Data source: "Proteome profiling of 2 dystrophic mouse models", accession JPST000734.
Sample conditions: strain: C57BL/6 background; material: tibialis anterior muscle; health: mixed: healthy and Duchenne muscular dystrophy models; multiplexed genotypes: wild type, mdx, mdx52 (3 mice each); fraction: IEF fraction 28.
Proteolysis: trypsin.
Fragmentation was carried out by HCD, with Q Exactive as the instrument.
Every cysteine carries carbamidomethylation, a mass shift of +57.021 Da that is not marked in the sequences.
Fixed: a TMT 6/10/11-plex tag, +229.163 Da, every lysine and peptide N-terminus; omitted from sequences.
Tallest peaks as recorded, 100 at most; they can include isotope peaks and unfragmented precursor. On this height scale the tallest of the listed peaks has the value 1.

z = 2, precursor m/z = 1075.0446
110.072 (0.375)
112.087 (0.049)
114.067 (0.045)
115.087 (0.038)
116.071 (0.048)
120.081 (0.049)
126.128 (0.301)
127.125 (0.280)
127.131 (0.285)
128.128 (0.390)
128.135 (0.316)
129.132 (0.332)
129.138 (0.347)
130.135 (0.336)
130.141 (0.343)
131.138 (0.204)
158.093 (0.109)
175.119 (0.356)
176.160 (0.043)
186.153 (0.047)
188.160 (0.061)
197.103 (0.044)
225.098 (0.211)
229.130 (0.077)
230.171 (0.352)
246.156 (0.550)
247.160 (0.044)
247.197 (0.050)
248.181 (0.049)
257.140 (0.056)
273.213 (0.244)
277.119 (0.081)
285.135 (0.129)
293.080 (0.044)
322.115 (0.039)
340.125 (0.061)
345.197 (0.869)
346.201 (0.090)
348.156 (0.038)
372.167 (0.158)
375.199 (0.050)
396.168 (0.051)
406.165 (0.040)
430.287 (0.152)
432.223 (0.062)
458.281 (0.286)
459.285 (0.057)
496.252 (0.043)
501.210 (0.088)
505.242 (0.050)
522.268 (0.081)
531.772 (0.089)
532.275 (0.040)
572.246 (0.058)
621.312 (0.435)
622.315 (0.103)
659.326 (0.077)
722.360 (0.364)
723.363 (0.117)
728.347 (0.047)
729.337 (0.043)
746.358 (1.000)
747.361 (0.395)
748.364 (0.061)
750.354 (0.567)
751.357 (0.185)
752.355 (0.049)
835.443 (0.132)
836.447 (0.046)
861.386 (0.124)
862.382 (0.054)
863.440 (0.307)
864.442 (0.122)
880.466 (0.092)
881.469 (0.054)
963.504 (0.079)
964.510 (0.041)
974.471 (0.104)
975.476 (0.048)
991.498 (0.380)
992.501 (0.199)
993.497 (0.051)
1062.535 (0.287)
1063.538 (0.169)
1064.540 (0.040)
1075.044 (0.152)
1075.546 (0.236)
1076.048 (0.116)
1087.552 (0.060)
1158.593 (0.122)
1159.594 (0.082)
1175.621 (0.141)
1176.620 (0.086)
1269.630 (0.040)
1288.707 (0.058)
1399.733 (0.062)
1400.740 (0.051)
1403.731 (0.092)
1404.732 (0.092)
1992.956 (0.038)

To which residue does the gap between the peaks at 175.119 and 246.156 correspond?
The gap amounts to 71.037; the matching residue is alanine (A) at residue mass 71.037.

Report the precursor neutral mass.
Multiplying (m/z − 1.00728) by 2 gives a neutral mass of 2148.075 Da.

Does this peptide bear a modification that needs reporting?
Yes. Reportable: dioxidation on M3.

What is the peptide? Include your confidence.
DLM[Dioxidation]ELQALIDSHFEAR
How sure: 90%

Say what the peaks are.
* 110.072 = immonium H
* 112.087 = immonium R-NH3
* 120.081 = immonium F
* 126.128 = reporter
* 127.125 = reporter
* 127.131 = reporter
* 128.128 = reporter
* 128.135 = reporter
* 129.132 = reporter
* 129.138 = reporter
* 130.135 = reporter
* 130.141 = reporter
* 131.138 = reporter
* 158.093 = y1-NH3+
* 175.119 = y1+
* 197.103 = SH-CO internal
* 225.098 = SH internal
* 229.130 = y2-NH3+
* 230.171 = whole tag
* 246.156 = y2+
* 247.160 = y2+ iso1
* 257.140 = HF-CO internal
* 277.119 = LM[Dioxidation] internal
* 285.135 = HF internal
* 293.080 = M[Dioxidation]E internal
* 322.115 = DSH-H2O internal
* 340.125 = DSH internal
* 345.197 = b1+
* 346.201 = b1+ iso1
* 348.156 = FEA internal
* 372.167 = SHF internal
* 375.199 = y3+
* 406.165 = LM[Dioxidation]E internal
* 430.287 = a2+
* 458.281 = b2+
* 459.285 = b2+ iso1
* 501.210 = SHFE internal
* 505.242 = y4-NH3+
* 522.268 = y4+
* 621.312 = b3+
* 622.315 = b3+ iso1
* 659.326 = y5+
* 722.360 = a4+
* 723.363 = a4+ iso1
* 728.347 = y6-H2O+
* 729.337 = y6-NH3+
* 746.358 = y6+
* 747.361 = y6+ iso1
* 748.364 = y6+ iso2
* 750.354 = b4+
* 751.357 = b4+ iso1
* 752.355 = b4+ iso2
* 835.443 = a5+
* 836.447 = a5+ iso1
* 861.386 = y7+
* 862.382 = y7+ iso1
* 863.440 = b5+
* 864.442 = b5+ iso1
* 963.504 = a6+
* 964.510 = a6+ iso1
* 974.471 = y8+
* 975.476 = y8+ iso1
* 991.498 = b6+
* 992.501 = b6+ iso1
* 993.497 = b6+ iso2
* 1062.535 = b7+
* 1063.538 = b7+ iso1
* 1064.540 = b7+ iso2
* 1075.044 = precursor++
* 1075.546 = precursor++ iso1
* 1076.048 = precursor++ iso2
* 1087.552 = y9+
* 1158.593 = y10+
* 1159.594 = y10+ iso1
* 1175.621 = b8+
* 1176.620 = b8+ iso1
* 1269.630 = y11-NH3+
* 1288.707 = b9+
* 1399.733 = y12+
* 1400.740 = y12+ iso1
* 1403.731 = b10+
* 1404.732 = b10+ iso1

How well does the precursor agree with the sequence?
The theoretical m/z is 1075.0435, which gives an error of +1.0 ppm.

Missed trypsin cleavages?
No site was missed.

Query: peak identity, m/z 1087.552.
m/z 1087.552: y9+, the last 9 residues (LIDSHFEAR), charge 1+.